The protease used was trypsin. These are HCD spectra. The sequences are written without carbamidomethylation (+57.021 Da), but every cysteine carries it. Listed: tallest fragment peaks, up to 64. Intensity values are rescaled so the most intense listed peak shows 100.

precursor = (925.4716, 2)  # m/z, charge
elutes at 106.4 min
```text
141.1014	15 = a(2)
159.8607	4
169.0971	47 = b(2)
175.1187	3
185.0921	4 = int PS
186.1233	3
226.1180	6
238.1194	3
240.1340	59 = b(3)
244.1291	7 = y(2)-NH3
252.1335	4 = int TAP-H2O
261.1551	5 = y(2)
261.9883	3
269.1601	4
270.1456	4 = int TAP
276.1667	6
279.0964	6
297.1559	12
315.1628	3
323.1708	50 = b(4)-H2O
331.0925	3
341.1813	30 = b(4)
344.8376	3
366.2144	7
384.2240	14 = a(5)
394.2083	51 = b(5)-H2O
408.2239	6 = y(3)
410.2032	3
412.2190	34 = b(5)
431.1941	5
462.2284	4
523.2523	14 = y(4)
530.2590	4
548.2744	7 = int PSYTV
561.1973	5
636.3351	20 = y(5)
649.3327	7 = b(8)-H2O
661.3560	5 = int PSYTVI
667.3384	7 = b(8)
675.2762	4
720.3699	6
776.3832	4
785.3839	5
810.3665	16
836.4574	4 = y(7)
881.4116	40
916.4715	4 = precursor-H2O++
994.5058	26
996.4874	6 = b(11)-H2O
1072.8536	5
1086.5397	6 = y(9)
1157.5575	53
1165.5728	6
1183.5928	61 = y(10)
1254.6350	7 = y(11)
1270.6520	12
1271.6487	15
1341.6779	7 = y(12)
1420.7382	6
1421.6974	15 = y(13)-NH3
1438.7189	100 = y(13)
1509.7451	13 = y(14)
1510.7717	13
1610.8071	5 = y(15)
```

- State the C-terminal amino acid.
  That is lysine (K).

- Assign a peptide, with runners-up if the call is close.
  PAATAPSAPSYTVIDFNK
Confidence: very high, 99%